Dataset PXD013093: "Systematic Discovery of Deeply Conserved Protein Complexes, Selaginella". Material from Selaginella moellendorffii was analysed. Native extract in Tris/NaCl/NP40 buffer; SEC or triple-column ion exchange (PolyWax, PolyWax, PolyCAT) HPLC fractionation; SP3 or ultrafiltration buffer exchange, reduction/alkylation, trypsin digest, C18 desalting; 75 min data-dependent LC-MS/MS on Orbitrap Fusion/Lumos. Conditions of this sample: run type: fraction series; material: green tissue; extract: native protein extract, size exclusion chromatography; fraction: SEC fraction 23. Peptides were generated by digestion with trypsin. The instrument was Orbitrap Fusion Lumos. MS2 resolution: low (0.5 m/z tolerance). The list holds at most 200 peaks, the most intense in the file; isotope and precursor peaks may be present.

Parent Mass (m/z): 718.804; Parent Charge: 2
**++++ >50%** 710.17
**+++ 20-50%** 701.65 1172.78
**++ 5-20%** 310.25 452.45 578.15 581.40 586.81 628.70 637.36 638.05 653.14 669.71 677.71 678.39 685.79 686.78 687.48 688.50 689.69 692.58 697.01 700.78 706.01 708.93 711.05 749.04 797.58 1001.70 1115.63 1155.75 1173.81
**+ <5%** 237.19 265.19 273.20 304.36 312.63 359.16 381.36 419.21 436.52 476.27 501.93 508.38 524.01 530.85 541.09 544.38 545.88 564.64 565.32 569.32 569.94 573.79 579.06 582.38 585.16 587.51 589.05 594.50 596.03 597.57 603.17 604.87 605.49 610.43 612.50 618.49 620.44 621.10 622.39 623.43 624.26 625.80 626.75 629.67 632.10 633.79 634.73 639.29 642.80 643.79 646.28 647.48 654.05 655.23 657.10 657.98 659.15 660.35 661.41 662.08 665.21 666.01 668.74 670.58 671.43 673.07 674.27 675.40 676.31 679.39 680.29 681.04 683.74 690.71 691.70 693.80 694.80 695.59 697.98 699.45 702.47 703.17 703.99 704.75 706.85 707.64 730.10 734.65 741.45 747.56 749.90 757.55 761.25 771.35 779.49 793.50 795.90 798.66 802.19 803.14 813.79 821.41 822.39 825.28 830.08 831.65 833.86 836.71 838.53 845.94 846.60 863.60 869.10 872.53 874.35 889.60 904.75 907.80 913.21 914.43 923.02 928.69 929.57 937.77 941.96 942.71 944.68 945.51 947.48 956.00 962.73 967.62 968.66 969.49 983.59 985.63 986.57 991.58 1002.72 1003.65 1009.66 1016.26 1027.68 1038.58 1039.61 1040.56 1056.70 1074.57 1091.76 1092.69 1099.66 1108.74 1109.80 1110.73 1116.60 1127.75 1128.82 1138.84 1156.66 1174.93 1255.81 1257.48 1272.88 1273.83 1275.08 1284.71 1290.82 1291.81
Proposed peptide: YTGNGM(ox)SEEAAYK
Confidence: 99%
Molecular formula: C60H89N15O24S | Monoisotopic mass: 1435.5926 Da | Intensity explained: 39% | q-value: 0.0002 | Protein's organism: Selaginella moellendorffii | Measured neutral mass: 1435.593 Da | Order taken from the database: S7-E8, Y12-K13
Assigned peaks: 710.17 -> precursor-H2O^2 | 1172.78 -> y11 | 1001.70 -> y9 | 797.58 -> y7 | 1173.81 -> y11 13C | 578.15 -> y11-H2O^2 | 586.81 -> y11^2 | 637.36 -> y12^2 | 581.40 -> y5 | 1115.63 -> y10 | 692.58 -> y6-H2O | 310.25 -> y2 | 452.45 -> y4 | 798.66 -> y7 13C | 1127.75 -> b11 | 1002.72 -> y9 13C | 1039.61 -> b10-NH3 | 265.19 -> b2 | 944.68 -> y8 | 381.36 -> y3 | 1056.70 -> b10 | 476.27 -> b5-NH3 | 623.43 -> b6-NH3 | 622.39 -> b6-H2O | 945.51 -> y8 13C | 985.63 -> b9 | 1116.60 -> y10 13C | 1128.82 -> b11 13C | 582.38 -> y5 13C | 624.26 -> b6-NH3 13C | 986.57 -> b9 13C | 1040.56 -> b10-NH3 13C